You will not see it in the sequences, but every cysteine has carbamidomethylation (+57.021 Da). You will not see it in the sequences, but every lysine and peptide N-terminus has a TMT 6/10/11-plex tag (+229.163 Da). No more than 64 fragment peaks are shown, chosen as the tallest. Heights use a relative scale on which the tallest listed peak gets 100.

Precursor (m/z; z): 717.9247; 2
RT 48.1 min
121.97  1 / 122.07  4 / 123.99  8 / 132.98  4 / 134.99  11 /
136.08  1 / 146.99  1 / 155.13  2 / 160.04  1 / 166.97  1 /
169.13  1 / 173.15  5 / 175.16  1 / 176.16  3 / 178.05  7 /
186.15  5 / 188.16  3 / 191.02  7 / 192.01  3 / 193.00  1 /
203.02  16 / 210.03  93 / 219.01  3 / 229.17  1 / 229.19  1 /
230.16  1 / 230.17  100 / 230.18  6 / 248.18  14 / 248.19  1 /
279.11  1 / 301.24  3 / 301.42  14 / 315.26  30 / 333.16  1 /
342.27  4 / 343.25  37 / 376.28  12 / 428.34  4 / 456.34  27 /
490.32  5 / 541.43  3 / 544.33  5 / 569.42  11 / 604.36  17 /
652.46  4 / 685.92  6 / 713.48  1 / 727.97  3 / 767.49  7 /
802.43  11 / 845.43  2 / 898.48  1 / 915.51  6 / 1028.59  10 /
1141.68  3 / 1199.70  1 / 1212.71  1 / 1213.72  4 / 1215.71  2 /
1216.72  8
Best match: ILLM(ox)DNNK
Match confidence: firm
Mods: oxidation on M4; Calculated mass: 1433.8318 Da; Mass error: +2.1 ppm; Backbone bonds with an ion: 6 of 7; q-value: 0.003; Protein's organism: Mus musculus; Neutral mass: 1433.835 Da
Peak identities:
whole tag 230.17
b1 343.25
a1 315.26
b2 456.34
y3 604.36
y1 376.28
b3 569.42
y5-CH4SO 802.43
y7-CH4SO 1028.59
b5-CH4SO 767.49
y6-CH4SO 915.51
precursor-CH4SO^2 685.92
y2 490.32
a2 428.34
b4-CH4SO 652.46
a3 541.43

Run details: organism=Mus musculus. The sample: run type: fraction series; material: hippocampus; time: 12 months of age; extract: RIPA-insoluble fraction (8 M urea, 2% SDS); tmt mix: wild type and N40K transgenic; fraction: 34. Proteins were cut into peptides with trypsin. Acquisition details: instrument Q Exactive HF, fragmentation HCD.